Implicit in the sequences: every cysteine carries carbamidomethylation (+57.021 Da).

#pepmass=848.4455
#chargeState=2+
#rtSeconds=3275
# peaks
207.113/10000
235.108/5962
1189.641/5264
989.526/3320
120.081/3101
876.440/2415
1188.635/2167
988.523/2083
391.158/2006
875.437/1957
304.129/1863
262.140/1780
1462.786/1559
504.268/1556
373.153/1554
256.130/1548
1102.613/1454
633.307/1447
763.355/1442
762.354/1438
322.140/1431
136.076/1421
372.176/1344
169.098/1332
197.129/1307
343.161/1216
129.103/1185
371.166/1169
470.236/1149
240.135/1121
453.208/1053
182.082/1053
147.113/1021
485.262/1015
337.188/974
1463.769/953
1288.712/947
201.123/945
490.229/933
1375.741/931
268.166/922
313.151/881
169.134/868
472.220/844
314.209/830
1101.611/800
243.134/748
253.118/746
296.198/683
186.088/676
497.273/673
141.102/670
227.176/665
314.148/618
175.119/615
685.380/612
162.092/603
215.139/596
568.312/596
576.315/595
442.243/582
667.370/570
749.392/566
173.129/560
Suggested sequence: SFSSVSILLEEIEDK
How sure: 99%
Modifications: none
Chemical formula: C75H122N16O28
Theoretical neutral mass: 1694.8614 Da
Precursor error: +8.8 ppm
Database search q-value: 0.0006
Protein: Apolipophorins (Q9U943)
Residues: 2194-2208
Neutral mass: 1694.876 Da
What each peak is: 147.113 [y1 +K], 262.140 [y2 +D], 504.268 [y4 +IE], 633.307 [y5 +E], 762.354 [y6 +E], 875.437 [y7 +L], 988.523 [y8 +L], 1101.611 [y9 +I], 1188.635 [y10 +S], 235.108 [b2 +SF], 322.140 [b3 +S], 129.103 [y1-H2O], 304.129 [b3-H2O], 391.158 [b4-H2O], 490.229 [b5-H2O], 207.113 [a2], 173.129 [internal-SI-CO], 201.123 [internal-SI], 215.139 [internal-LE-CO], 227.176 [internal-IL], 243.134 [internal-LE], 296.198 [internal-SIL-H2O], 314.209 [internal-SIL], 372.176 [internal-LEE], 485.262 [internal-LLEE], 120.081 [immonium F]

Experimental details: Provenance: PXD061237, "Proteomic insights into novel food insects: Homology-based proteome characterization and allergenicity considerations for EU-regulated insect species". The sample: material: dried whole insect powder. The enzyme used for digestion was trypsin. The instrument in this experiment was Q Exactive HF.